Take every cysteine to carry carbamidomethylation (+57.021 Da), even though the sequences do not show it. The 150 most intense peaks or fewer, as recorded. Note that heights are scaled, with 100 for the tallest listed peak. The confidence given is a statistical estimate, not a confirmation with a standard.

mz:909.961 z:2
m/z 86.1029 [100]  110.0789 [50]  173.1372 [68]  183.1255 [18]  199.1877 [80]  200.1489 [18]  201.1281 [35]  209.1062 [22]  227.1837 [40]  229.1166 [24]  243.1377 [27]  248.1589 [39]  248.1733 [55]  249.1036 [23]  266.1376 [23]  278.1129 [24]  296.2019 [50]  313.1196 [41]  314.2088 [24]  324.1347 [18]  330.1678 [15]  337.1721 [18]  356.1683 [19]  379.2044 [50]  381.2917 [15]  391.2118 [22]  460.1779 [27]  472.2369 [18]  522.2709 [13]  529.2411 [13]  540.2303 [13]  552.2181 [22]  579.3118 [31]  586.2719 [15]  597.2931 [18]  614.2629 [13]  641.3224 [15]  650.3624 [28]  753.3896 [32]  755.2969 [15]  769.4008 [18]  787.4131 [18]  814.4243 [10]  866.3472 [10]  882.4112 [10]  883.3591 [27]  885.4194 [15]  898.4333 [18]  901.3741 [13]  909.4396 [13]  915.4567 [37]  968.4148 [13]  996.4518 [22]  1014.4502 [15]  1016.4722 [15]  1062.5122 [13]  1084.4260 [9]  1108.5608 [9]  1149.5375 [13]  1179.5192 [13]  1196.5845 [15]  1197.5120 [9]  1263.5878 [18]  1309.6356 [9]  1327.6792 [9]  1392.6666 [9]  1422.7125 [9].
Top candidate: LISIENSFQHASIMTK
Posterior probability: 0.99
Bonds covered: 13 of 15
Matched peaks: 199.1877: a2, 227.1837: b2, 248.1589: y2, 296.2019: b3-H2O, 314.2088: b3, 330.1678: internal SIE, 379.2044: y3, 579.3118: y5, 650.3624: y6, 753.3896: y13 2+, 769.4008: y7-H2O, 787.4131: y7, 898.4333: y8-NH3, 915.4567: y8, 1062.5122: y9, 1149.5375: y10, 1263.5878: y11, 1309.6356: b12-H2O, 1327.6792: b12, 1392.6666: y12, 1422.7125: b13-H2O

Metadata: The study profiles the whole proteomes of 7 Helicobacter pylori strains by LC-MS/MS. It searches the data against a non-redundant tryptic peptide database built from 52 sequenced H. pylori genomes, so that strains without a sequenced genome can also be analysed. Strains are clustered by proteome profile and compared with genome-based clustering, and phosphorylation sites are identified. Sample details: organism: Helicobacter pylori. Digest: trypsin.